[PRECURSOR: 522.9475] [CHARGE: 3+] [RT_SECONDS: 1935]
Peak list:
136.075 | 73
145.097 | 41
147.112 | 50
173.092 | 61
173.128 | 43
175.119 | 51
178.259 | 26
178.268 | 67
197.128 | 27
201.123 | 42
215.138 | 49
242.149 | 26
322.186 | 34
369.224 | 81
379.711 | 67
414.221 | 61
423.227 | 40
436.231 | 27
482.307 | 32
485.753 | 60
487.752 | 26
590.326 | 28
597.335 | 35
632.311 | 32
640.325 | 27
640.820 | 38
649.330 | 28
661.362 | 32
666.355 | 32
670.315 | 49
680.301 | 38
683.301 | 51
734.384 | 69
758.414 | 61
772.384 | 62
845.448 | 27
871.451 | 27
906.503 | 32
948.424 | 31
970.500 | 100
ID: VGLQAQPM[+15.9949]HTELVK
Estimated probability: 90%
Also possible: n/a
PTMs: oxidation on M8; Chemical formula: C68H115N19O21S; Explained intensity: 25%
What each peak is: 147.112 y1+; 485.753 y8++; 597.335 b6+; 640.325 y11-H2O++; 640.820 y11-NH3++; 649.330 y11++; 734.384 y13++; 906.503 y8-CH4SO+; 970.500 y8+

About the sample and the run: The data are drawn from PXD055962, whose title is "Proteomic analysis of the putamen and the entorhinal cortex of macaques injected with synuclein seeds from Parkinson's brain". Sample conditions: organism: Papio (baboon). Digestion of the proteins employed trypsin. Fragmentation was carried out by HCD, with Orbitrap Fusion Lumos as the instrument.